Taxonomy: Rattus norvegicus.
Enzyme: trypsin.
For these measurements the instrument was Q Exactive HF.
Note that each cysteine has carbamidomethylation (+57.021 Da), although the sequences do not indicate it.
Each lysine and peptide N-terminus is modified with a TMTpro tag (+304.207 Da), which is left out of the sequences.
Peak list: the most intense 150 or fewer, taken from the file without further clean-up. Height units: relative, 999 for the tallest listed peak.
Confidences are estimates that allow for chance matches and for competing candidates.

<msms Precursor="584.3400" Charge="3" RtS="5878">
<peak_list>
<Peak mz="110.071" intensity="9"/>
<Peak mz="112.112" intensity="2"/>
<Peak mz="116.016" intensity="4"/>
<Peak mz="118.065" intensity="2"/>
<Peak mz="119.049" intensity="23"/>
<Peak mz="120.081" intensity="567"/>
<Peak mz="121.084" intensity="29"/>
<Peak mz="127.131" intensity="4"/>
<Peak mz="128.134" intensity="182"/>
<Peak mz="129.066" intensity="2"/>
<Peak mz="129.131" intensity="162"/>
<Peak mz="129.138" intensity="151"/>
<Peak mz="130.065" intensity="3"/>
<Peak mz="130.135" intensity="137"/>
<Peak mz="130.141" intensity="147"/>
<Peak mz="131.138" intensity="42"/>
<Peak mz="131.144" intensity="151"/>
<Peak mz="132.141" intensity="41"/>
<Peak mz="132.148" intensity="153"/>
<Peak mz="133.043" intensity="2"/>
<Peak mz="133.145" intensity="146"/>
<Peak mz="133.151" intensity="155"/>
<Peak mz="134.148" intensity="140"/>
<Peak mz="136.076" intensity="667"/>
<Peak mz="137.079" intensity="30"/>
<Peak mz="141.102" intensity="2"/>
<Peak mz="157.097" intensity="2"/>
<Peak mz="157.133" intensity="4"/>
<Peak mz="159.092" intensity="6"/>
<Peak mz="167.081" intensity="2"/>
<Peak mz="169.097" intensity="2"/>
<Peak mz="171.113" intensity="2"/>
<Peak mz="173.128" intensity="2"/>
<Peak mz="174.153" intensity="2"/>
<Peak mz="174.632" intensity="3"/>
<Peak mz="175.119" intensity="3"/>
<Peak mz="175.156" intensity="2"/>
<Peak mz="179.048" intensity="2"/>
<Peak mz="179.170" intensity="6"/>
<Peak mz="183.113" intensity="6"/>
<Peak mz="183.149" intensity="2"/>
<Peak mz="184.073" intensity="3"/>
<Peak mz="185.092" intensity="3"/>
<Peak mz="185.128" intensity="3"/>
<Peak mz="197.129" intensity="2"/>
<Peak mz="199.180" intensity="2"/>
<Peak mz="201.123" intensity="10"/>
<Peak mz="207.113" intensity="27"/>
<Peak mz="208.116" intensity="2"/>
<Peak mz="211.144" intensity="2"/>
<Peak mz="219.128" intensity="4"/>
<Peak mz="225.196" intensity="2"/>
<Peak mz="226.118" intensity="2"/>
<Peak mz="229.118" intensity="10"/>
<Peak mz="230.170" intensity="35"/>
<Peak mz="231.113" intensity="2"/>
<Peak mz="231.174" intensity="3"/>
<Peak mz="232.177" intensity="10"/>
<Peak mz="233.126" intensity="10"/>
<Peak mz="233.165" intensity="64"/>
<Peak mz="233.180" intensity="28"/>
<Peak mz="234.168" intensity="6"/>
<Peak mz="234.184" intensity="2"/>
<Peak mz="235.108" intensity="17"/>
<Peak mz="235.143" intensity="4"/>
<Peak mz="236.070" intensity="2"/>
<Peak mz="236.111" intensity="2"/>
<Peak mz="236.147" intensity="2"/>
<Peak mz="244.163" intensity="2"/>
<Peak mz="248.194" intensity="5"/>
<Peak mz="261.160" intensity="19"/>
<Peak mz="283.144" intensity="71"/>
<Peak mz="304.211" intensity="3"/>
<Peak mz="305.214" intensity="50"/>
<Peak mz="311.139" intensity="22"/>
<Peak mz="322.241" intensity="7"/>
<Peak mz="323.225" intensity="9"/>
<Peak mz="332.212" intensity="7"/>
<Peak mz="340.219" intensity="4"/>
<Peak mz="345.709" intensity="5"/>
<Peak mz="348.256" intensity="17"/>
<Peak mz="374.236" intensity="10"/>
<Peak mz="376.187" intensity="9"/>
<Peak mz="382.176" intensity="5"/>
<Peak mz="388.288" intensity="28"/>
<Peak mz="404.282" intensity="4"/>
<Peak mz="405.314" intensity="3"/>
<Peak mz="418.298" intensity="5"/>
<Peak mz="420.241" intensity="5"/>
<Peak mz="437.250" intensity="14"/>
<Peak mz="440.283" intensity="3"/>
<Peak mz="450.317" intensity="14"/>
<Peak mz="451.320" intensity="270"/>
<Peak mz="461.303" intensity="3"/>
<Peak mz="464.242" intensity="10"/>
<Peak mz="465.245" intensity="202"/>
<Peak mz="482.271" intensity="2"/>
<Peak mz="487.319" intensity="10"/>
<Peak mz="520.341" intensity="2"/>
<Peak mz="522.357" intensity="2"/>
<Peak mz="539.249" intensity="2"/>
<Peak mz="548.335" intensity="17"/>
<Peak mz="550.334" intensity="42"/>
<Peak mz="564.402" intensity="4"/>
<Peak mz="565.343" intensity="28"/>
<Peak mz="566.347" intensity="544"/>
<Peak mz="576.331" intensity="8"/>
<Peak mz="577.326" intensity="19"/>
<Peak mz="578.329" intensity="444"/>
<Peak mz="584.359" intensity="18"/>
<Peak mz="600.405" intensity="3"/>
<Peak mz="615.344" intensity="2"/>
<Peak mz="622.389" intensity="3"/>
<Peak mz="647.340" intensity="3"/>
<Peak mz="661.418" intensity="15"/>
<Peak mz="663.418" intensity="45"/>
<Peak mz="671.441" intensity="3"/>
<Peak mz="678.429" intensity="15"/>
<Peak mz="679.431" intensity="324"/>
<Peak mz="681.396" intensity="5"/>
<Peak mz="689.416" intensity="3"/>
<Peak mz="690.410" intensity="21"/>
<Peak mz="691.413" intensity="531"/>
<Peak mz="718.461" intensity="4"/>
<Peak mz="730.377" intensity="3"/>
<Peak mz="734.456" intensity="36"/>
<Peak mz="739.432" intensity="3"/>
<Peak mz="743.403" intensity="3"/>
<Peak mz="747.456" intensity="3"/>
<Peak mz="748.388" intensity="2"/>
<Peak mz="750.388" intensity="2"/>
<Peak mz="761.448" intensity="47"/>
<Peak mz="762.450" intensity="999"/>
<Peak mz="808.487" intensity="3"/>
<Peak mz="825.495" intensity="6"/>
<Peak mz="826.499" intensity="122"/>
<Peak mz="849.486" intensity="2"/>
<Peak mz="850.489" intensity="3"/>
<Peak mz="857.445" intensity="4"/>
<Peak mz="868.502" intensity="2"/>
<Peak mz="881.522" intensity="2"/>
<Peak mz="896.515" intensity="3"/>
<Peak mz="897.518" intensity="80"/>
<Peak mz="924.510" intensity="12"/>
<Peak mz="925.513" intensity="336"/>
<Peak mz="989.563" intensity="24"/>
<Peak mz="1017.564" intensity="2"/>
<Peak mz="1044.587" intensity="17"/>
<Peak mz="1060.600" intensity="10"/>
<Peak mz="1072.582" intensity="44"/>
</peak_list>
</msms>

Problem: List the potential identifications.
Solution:
- CLLAYFLDK (99%)

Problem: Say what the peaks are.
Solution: 120.081 imm(F), 121.084 imm(F) 13C, 127.131 reporter ion, 128.134 reporter ion, 129.131 reporter ion, 129.138 reporter ion, 130.135 reporter ion, 130.141 reporter ion, 131.138 reporter ion, 131.144 reporter ion, 132.141 reporter ion, 132.148 reporter ion, 133.043 imm(C(cam)), 133.145 reporter ion, 133.151 reporter ion, 134.148 reporter ion, 136.076 imm(Y), 137.079 imm(Y) 13C, 157.133 internal LA-CO, 185.128 internal LA, 201.123 internal LD-CO, 207.113 internal AY-CO, 208.116 internal AY-CO 13C, 229.118 internal LD, 233.165 internal FL-CO, 234.168 internal FL-CO 13C, 235.108 internal AY, 236.111 internal AY 13C, 261.160 internal FL, 283.144 internal YF-CO, 305.214 tag ion, 311.139 internal YF, 340.219 y(3)++, 376.187 internal FLD, 382.176 internal AYF, 437.250 a(1), 451.320 y(1), 465.245 b(1), 539.249 internal YFLD, 548.335 y(2)-H2O, 550.334 a(2), 566.347 y(2), 578.329 b(2), 661.418 y(3)-H2O, 663.418 a(3), 679.431 y(3), 691.413 b(3), 734.456 a(4), 762.450 b(4), 808.487 y(4)-H2O, 826.499 y(4), 897.518 a(5), 925.513 b(5), 989.563 y(5), 1044.587 a(6), 1060.600 y(6), 1072.582 b(6)

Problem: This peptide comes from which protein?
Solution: 6-phosphofructo-2-kinase/fructose-2,6-bisphosphatase 1 (Pfkfb1, P07953), residues 399 to 407; it is shared, with other genes numbering 4.

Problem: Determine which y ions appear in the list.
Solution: y1, y2, y3, y4, y5 and y6.

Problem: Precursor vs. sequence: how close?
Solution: Theoretical m/z = 584.3401, thus error = -0.2 ppm.

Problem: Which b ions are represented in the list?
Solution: b1, b2, b3, b4, b5 and b6.